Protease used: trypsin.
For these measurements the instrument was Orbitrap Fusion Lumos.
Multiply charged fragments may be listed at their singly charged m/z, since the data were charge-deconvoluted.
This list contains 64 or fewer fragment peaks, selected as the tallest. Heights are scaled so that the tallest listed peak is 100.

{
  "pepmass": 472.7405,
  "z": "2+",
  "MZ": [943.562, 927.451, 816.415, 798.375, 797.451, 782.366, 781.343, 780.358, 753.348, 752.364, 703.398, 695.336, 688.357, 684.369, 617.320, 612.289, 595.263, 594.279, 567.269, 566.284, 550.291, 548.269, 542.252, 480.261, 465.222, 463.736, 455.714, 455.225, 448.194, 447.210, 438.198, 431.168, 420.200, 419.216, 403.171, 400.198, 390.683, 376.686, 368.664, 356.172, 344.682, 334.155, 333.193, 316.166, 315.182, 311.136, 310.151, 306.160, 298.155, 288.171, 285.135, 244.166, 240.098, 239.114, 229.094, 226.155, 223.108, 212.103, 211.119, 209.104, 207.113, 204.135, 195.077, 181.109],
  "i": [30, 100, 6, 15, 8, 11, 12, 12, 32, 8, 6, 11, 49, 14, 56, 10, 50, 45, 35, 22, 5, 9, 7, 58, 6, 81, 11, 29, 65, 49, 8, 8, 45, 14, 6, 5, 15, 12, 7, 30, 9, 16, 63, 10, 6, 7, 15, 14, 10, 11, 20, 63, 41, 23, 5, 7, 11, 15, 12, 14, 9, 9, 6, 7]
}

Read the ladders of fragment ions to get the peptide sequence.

The precursor at m/z 472.7405, charge 2+, has a neutral mass of 943.466 Da.

y ions in order from the C-terminus, measured from water plus a proton (19.018):
y2 333.193: +314.175 = a gap that fits K + W (order open)
y3 480.261: +147.068 = F
y4 617.320: +137.059 = H
y5 688.357: +71.037 = A
y6 816.415: +128.058 = Q
MH+ exceeds the last y ion by 128.06, corresponding to Q

Take a proton (1.007) as the start and read the b series from the N-terminus:
b 465.222: +464.215 = unidentified residues
b 612.289: +147.067 = F
b 798.375: +186.086 = W
What remains between the final b ion and the whole peptide (MH+, less water)? 128.09 = K

matched_peptide = QQAHFWK; calculated_mass = 943.466 Da.

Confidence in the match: 99%
Labelled peaks: AH-CO internal = 181.11, AH internal = 209.10, b2-H2O = 239.11, b2-NH3 = 240.10, HF internal = 285.14, FW-CO internal = 306.16, b3-H2O = 310.15, b3-NH3 = 311.14, y2-H2O = 315.18, y2-NH3 = 316.17, y2 = 333.19, FW internal = 334.16, y5^2 = 344.68, AHF internal = 356.17, b6-H2O^2 = 390.68, y6-NH3^2 = 400.20, b4-H2O = 447.21, b4-NH3 = 448.19, precursor-H2O^2 = 463.74, b4 = 465.22, y3 = 480.26, AHFW internal = 542.25, b5-H2O = 594.28, b5-NH3 = 595.26, b5 = 612.29, y4 = 617.32, y5 = 688.36, b6-H2O = 780.36, b6-NH3 = 781.34, b6 = 798.38, y6 = 816.42